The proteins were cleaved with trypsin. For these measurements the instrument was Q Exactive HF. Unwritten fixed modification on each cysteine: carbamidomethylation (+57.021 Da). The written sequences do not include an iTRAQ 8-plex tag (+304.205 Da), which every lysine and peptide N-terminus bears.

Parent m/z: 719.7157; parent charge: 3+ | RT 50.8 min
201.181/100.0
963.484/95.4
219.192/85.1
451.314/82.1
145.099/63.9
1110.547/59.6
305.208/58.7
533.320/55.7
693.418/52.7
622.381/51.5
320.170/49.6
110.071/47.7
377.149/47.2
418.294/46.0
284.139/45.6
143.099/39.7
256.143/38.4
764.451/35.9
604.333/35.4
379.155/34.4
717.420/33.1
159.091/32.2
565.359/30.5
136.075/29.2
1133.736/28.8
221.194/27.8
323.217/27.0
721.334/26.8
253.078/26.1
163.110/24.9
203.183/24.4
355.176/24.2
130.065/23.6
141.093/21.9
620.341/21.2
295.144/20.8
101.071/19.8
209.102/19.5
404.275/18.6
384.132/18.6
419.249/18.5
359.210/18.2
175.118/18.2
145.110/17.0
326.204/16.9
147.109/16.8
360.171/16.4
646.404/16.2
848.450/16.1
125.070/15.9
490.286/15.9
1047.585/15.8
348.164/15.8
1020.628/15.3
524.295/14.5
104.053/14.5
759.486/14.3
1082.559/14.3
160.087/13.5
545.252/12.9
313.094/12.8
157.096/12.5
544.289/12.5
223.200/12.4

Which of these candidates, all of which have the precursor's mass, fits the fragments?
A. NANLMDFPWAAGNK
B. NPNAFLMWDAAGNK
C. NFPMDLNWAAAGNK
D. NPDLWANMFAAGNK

Answer: A

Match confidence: 0.99
Fragment ions:
451.31 → y(1)
565.36 → y(2)
622.38 → y(3)
693.42 → y(4)
764.45 → y(5)
1047.59 → y(7)
524.30 → y(7)^2
419.25 → b(1)
490.29 → b(2)
604.33 → b(3)
717.42 → b(4)
848.45 → b(5)
963.48 → b(6)
1110.55 → b(7)
1082.56 → a(7)
355.18 → internal-PWA
104.05 → imm(M)
159.09 → imm(W)
305.21 → cleaved tag